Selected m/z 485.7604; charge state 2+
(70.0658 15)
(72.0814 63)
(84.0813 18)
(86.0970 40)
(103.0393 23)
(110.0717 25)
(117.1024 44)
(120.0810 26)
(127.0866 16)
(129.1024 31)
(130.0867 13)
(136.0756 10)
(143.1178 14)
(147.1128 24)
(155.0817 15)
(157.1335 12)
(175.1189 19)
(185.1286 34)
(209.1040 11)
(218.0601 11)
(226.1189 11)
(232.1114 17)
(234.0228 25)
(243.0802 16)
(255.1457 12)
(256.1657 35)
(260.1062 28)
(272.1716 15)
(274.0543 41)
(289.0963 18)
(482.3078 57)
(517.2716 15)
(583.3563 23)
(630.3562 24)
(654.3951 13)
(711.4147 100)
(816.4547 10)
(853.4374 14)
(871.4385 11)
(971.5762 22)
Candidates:
* VC(+57.02)GATPLPR: firm, 99%
Mass error: -0.3 ppm; Share of listed intensity explained: 47%; Bonds covered: 7 of 8; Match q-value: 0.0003; Organism: Saccharomyces cerevisiae; Measured neutral mass: 969.506 Da; Stretches of unproven order: P6-L7
Peak labels:
70.0658: Imm-P
72.0814: Imm-V
86.0970: Imm-L/I
175.1189: y1
218.0601: int(C(+57.02)G)
232.1114: a2
255.1457: y2-NH3
260.1062: b2
272.1716: y2
289.0963: int(C(+57.02)GA)
482.3078: y4
583.3563: y5
654.3951: y6
711.4147: y7
853.4374: y8-H2O
871.4385: y8

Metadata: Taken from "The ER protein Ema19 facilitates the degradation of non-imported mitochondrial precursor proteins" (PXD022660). Organisms in this study: Chlamydomonas reinhardtii and Saccharomyces cerevisiae. Conditions of this sample: material: cell lysate; medium: full medium with 2% glucose; extract: GFP-Trap co-immunoprecipitation, on-bead tryptic digest. Proteins were cut into peptides with trypsin. Data acquired on Q Exactive HF. The software merged each recognised isotope cluster into one peak at charge 1.